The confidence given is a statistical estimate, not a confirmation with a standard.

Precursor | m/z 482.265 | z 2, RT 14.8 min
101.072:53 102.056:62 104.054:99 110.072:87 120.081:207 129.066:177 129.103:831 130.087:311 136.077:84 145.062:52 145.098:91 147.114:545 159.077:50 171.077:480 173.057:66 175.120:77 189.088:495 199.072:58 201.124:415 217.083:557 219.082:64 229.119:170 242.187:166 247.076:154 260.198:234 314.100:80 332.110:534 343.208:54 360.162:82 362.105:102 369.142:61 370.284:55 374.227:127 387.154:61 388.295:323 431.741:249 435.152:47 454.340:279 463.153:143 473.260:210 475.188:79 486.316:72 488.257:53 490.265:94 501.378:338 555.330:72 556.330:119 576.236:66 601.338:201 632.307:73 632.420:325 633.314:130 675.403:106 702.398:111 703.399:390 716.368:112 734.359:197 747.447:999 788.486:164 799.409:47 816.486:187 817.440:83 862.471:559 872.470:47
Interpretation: TDDMIKIK 99%
PTMs: none; Chemical formula: C41H74N10O14S; Calculated monoisotopic mass: 962.5107 Da; Bond coverage: 7 of 7; Observed mass: 962.515 Da
Interpreted peaks:
- 147.114: y1
- 260.198: y2
- 388.295: y3
- 501.378: y4
- 632.420: y5
- 747.447: y6
- 374.227: y6++
- 862.471: y7
- 431.741: y7++
- 217.083: b2
- 332.110: b3
- 463.153: b4
- 576.236: b5
- 129.103: y1-H2O
- 130.087: y1-NH3
- 242.187: y2-H2O
- 370.284: y3-H2O
- 199.072: b2-H2O
- 314.100: b3-H2O
- 799.409: b7-H2O
- 189.088: a2
- 473.260: precursor-H2O++
- 219.082: int. DM-CO
- 247.076: int. DM
- 360.162: int. DMI
- 362.105: int. DDM
- 475.188: int. DDMI
- 486.316: int. MIKI
- 488.257: int. DMIK
- 104.054: immonium M

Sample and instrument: The sample analysed here came from Desulfofundulus sp. TPOSR. Protease: trypsin. Mass spectrometer Orbitrap Exploris 480, fragmentation HCD.